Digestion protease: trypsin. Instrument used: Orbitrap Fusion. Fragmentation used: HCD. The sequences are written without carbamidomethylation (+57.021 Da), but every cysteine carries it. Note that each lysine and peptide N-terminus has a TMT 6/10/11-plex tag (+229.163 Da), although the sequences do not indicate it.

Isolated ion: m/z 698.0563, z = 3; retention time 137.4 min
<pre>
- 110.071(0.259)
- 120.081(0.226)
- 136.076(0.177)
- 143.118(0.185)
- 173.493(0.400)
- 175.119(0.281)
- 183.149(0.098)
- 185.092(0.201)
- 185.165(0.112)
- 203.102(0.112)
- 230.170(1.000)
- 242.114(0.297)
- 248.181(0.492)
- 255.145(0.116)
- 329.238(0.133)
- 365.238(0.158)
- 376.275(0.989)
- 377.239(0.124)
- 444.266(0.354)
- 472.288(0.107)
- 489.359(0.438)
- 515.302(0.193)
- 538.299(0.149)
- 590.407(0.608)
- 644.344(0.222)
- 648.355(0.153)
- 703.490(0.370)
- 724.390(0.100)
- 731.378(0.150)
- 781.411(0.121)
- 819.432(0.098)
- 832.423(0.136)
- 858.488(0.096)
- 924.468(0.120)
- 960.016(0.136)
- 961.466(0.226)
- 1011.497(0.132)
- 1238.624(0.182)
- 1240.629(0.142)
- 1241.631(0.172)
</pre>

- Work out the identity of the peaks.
  230.170 → whole tag
329.238 → b1
376.275 → y1
444.266 → b2
489.359 → y2
515.302 → b3
590.407 → y3
644.344 → b4
703.490 → y4
731.378 → b5
832.423 → b6
961.466 → b7

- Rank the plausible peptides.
  1) VN[Deamidated]AESTENNSLLTIK: 0.99

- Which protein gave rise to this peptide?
  Titin (A0A480SN35), residues 16969 to 16983; it is shared, with other genes numbering 19.

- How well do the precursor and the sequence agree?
  The expected m/z is 698.0561, making the error +0.3 ppm.

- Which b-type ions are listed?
  b1, b2, b3, b4, b5, b6 and b7.

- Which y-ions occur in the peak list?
  y1, y2, y3 and y4.